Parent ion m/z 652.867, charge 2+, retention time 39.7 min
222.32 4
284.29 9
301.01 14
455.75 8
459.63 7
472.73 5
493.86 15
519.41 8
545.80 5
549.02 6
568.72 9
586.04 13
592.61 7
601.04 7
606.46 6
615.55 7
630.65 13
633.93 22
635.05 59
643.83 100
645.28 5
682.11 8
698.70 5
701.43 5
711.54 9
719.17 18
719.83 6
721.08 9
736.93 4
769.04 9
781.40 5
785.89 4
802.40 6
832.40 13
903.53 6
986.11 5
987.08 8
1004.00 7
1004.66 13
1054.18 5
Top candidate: WNTAILSLTTGK
P(correct): 0.99
Modified residues: none; Chemical formula: C59H97N15O18; Theoretical neutral mass: 1303.7136 Da; Intensity explained: 45%; Bond coverage: 5 of 11; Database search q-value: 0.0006; Protein's organism: Trichococcus patagoniensis; Observed mass: 1303.719 Da; Order taken from the database: W1-N2, L6-S7, L8-K12
Assignments:
mz,ion
301.01,b2+
493.86,y10-H2O++
519.41,y5+
586.04,b5+
643.83,p-H2O++
682.11,b6-NH3+
701.43,y7-H2O+
719.17,y7+
832.40,y8+
903.53,y9+
1004.66,y10+

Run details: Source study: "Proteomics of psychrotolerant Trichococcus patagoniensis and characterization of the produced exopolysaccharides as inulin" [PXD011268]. The sample originates from Trichococcus patagoniensis. Conditions of this sample: strain: DSM 18806T; material: cells; treatment: growth at 30 °C; extract: French press lysate, in-gel tryptic digest; fraction: gel slice c. Cleaved with trypsin. These are CID spectra acquired on LTQ Orbitrap. Fragment tolerance: 0.5 m/z.